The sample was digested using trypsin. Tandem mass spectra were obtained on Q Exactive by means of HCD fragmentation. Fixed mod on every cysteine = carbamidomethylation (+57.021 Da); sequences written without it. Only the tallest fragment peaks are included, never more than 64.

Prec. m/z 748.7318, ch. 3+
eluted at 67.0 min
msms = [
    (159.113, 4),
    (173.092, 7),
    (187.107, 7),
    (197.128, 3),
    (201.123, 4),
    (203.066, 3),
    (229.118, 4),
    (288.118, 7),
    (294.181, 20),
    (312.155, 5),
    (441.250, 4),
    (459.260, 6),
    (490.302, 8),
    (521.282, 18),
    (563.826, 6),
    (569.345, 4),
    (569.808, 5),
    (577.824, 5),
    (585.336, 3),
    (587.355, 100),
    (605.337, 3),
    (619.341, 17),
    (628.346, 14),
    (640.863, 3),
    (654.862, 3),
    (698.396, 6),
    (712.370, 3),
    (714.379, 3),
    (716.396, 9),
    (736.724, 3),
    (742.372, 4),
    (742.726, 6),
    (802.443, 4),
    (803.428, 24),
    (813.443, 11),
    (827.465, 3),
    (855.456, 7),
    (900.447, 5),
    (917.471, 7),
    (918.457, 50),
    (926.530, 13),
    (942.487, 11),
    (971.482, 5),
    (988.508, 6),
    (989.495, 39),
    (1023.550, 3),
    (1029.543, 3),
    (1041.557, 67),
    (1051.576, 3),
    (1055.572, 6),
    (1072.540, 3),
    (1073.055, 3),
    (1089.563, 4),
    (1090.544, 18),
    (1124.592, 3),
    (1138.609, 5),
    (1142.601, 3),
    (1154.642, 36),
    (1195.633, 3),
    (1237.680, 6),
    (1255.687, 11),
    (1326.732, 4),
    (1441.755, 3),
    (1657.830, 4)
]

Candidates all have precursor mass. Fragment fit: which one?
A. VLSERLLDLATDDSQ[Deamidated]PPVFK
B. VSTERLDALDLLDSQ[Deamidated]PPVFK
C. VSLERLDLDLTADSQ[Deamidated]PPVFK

Choice C (VSLERLDLDLTADSQ[Deamidated]PPVFK).

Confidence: 0.99
Explained peaks:
- y5, 587.355
- b9, 1041.557
- y8, 918.457
- y9, 989.495
- b10, 1154.642
- y7, 803.428
- y2, 294.181
- y10, 1090.544
- b9^2, 521.282
- b11-H2O^2, 619.341
- b11^2, 628.346
- b8, 926.530
- b7, 813.443
- b11, 1255.687
- y6, 716.396
- y4, 490.302
- b17-H2O^2, 917.471
- int TAD, 288.118
- int TA, 173.092
- b2, 187.107
- precursor-H2O^3, 742.726
- b11-H2O, 1237.680
- b10^2, 577.824
- y8-H2O, 900.447
- y9-H2O, 971.482
- b12, 1326.732
- a2, 159.113
- b15, 1657.830
- int SL, 201.123
- int LD, 229.118
- int PPVF, 441.250
- b12-H2O^2, 654.862
- y3^2, 197.128
- b13, 1441.755
- y10-H2O, 1072.540
- y18^2, 1029.543
- y19^2, 1073.055
- b5, 585.336
- b13-H2O^2, 712.370
- b9-H2O, 1023.550
- int DS, 203.066